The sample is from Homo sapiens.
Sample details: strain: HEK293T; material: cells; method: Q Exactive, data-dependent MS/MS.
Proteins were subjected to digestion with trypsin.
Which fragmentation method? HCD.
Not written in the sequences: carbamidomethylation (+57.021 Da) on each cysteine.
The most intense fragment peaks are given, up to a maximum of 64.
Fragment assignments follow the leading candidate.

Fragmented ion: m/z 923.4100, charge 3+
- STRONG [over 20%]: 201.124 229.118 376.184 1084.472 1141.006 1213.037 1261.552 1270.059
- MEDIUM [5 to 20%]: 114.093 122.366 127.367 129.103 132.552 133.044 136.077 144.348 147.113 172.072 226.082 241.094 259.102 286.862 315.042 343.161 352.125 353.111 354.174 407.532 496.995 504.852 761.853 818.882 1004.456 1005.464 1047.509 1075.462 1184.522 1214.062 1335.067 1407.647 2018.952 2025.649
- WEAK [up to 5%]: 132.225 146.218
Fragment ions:
129.103,y1-18
133.044,imm C(cam)
147.113,y1
172.072,NG internal
201.124,a2
229.118,b2
343.161,b3
376.184,y3
761.853,y13^2
1004.456,y17^2
1047.509,y9
1075.462,y18-18^2
1084.472,y18^2
1141.006,y19^2
1184.522,y20^2
1213.037,y21^2
1261.552,y22-17^2
1270.059,y22^2
1407.647,y12
Peptide call: VENGSLCDQEIDSICSIERADNDK as its M+1 isotope (strong, 90%)
Calculated monoisotopic mass: 2766.2073 Da
Explained intensity: 71%